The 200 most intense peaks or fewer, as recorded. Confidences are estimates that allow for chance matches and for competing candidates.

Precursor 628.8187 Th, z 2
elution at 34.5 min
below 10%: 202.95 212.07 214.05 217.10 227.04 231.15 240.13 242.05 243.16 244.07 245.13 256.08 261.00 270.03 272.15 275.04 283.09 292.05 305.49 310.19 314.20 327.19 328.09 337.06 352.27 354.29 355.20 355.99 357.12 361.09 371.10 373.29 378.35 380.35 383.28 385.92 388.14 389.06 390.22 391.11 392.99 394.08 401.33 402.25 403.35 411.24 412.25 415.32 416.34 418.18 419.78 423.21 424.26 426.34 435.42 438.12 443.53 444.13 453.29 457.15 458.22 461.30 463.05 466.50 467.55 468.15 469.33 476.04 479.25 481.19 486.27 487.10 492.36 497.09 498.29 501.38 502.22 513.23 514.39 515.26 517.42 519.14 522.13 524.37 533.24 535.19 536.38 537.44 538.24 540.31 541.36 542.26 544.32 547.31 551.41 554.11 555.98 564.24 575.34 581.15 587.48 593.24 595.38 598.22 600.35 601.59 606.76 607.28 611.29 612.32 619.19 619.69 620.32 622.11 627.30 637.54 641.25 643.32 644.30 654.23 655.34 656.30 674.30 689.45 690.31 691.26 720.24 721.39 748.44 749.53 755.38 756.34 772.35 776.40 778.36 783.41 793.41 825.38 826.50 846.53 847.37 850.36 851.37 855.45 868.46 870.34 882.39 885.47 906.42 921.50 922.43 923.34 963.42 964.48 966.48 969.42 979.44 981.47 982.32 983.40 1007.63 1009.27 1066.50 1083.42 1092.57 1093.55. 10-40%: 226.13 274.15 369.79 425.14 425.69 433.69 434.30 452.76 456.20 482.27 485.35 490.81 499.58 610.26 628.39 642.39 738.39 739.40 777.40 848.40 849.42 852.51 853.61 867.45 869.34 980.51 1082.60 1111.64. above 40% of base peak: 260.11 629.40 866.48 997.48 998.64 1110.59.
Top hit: KPTEGPQQMIQ
Match confidence: near certain, 99%
Chemical formula: C53H89N15O18S; Theoretical neutral mass: 1255.6231 Da; Share of listed intensity explained: 35%; Measured neutral mass: 1255.623 Da; Specificity: one end was not made by the enzyme; Order not shown by the fragments: K1-P2
Annotated peaks: 226.13 [b2], 243.16 [y2-NH3], 260.11 [y2], 310.19 [b3-NH3], 327.19 [b3], 391.11 [y3], 456.20 [b4], 457.15 [b4 iso1], 513.23 [b5], 514.39 [b5 iso1], 610.26 [b6], 721.39 [b7-NH3], 738.39 [b7], 739.40 [b7 iso1], 848.40 [b8-H2O], 849.42 [b8-NH3], 850.36 [b8-NH3 iso1], 866.48 [b8], 867.45 [b8 iso1], 979.44 [b9-H2O], 980.51 [b9-NH3], 981.47 [b9-NH3 iso1], 997.48 [b9], 998.64 [b9 iso1], 1082.60 [a10], 1092.57 [b10-H2O], 1093.55 [b10-NH3], 1110.59 [b10], 1111.64 [b10 iso1]

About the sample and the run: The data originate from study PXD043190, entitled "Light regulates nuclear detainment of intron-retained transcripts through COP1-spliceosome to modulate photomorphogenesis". Sample from Arabidopsis thaliana. Recorded for this sample: genotype: DCS6 overexpression (YFP tag); treatment: immunoprecipitation bait DCS6 (YFP tag). The protease here was trypsin. Data were collected with HCD fragmentation on Orbitrap Fusion. The fragment scans are low resolution (about ±0.5 m/z).